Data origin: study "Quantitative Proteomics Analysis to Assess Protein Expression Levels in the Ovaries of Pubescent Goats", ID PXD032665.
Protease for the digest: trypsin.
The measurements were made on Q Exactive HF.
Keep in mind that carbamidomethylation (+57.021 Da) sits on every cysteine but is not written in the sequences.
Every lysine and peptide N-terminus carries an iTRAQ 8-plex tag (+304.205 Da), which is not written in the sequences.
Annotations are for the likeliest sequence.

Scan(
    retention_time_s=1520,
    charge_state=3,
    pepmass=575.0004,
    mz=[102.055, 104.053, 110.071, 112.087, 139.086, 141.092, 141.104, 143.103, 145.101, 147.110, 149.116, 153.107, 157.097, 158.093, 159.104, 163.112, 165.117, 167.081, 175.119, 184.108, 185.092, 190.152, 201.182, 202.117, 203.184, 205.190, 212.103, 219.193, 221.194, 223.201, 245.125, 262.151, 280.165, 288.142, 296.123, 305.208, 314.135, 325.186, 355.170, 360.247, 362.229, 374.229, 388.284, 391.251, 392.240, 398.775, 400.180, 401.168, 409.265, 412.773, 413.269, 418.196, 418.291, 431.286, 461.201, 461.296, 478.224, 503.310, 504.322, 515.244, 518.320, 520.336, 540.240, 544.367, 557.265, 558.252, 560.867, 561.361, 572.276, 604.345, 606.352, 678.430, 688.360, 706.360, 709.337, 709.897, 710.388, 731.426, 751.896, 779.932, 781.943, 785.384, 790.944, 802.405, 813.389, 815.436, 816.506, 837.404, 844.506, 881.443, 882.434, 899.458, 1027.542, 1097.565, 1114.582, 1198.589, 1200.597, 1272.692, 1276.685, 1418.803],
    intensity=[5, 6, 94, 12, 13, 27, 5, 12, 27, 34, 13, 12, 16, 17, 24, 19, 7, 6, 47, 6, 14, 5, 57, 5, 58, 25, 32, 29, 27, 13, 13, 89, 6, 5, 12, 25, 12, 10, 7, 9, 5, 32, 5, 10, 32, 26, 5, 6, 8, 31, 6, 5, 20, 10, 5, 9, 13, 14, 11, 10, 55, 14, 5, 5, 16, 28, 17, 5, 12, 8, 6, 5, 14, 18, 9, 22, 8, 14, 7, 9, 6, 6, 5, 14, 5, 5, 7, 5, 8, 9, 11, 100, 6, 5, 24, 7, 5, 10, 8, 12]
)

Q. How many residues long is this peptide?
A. 10 residues long.

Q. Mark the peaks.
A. y1 +R (175.119), y2 +S (262.151), y4 +SE (478.224), y5++ +P (288.142), y6 +L (688.360), y7 +N (802.405), y8 +P (899.458), b1 +S (392.240), b2++ +K (412.773), b3++ +P (461.296), b4++ +N (518.320), b8++ (731.426), y1-NH3 (158.093), y2-NH3 (245.125), y4-NH3 (461.201), y5-H2O (557.265), y5-NH3 (558.252), y7-NH3 (785.384), y8-H2O (881.443), y8-NH3 (882.434), internal PSE-H2O (296.123), internal PSE (314.135), internal PNL (325.186), internal PSES (401.168), imm E (102.055), imm R-NH3 (112.087)

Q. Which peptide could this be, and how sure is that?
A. SKPNLPSESR - near certain, 99%

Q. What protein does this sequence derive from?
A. Serine and arginine rich splicing factor 4 (SRSF4, A0A452FLL1), residues 477 to 486 (not unique: other genes encoding it, 1).

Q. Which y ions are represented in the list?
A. y1, y2, y4, y5, y6, y7 and y8.

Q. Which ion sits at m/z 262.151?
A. That peak, m/z 262.151, is y2: the last 2 residues (SR), charge 1+.

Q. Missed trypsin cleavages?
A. Zero.